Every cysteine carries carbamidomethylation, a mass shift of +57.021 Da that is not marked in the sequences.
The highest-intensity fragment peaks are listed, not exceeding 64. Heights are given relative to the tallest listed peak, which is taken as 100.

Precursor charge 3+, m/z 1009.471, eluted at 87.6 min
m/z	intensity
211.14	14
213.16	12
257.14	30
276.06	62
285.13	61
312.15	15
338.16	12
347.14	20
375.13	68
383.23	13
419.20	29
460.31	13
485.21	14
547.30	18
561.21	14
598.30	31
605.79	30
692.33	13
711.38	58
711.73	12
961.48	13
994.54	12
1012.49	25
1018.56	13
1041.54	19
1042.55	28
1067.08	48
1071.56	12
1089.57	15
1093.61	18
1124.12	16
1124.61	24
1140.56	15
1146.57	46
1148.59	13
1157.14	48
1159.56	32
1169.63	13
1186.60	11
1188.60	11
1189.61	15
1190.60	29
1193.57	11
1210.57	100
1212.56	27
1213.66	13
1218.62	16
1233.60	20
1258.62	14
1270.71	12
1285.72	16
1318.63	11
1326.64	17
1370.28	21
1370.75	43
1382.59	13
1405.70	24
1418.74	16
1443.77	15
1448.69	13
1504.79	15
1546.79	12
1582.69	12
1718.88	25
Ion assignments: 276.06: b2 | 347.14: a3 | 375.13: b3 | 419.20: y3 | 561.21: b4 | 605.79: y10^2+ | 1140.56: y21^2+ | 1146.57: y10-CH4SO | 1210.57: y10 | 1233.60: y23^2+ | 1326.64: y24^2+ | 1382.59: y12 | 1582.69: y14
Interpretation: CDVWSVGITAIELAEGDPPMSELHPM[+15.9949]R
How sure: high, 85%
Close rivals: something unlisted (very low, 15%)
Mods: oxidation on M26
Formula: C130H204N34O43S3
Theoretical neutral mass: 3025.3984 Da
Stretches of unproven order: C1-D2, S5-V6, G7-L13, A14-E15, G16-D17, P18-H24, P25-R27

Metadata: Source species: Nasonia vitripennis. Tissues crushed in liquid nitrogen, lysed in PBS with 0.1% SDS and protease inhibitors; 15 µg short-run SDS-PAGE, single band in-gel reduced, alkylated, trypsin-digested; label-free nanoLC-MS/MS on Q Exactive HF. The digest was prepared with trypsin. The data come from Q Exactive HF.